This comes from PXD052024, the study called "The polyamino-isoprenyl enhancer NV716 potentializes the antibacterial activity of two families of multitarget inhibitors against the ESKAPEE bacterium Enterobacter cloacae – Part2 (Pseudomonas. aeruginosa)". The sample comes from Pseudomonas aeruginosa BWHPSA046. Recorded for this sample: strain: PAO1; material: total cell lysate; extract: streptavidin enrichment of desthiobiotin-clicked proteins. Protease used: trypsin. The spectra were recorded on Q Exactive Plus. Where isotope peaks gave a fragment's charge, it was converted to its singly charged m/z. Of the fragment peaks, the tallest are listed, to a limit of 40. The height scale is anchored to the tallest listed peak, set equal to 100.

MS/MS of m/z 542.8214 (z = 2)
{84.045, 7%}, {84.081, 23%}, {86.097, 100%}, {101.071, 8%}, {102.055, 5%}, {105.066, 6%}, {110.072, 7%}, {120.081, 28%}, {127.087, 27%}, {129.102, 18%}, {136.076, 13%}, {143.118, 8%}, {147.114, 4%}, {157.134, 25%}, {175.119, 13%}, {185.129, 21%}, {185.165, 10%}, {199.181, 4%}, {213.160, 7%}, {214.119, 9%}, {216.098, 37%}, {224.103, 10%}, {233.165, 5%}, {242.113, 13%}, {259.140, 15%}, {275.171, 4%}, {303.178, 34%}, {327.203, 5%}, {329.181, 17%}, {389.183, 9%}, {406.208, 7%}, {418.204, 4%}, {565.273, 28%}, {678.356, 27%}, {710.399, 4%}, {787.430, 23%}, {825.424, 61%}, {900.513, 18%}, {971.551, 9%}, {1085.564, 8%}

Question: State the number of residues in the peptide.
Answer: Number of residues: 10.

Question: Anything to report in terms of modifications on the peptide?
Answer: No modification to report.

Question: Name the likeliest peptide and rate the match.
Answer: IAIGDNLLQK, almost certain, 99%

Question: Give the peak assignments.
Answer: 147.114 y1+; 275.171 y2+; 787.430 y7+; 900.513 y8+; 971.551 y9+; 185.129 b2+; 129.102 y1-H2O+; 157.134 a2+; 84.045 Q-NH3 immonium; 84.081 K-NH3 immonium; 86.097 L/I immonium; 101.071 Q immonium

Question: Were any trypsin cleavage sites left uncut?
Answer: No missed cleavages.

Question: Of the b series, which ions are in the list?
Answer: b2.

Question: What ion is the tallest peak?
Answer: That peak, m/z 86.097, is L/I immonium: the immonium ion of leucine or isoleucine.

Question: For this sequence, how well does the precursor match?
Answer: That is an error of -0.5 ppm, since the calculated m/z is 542.8217.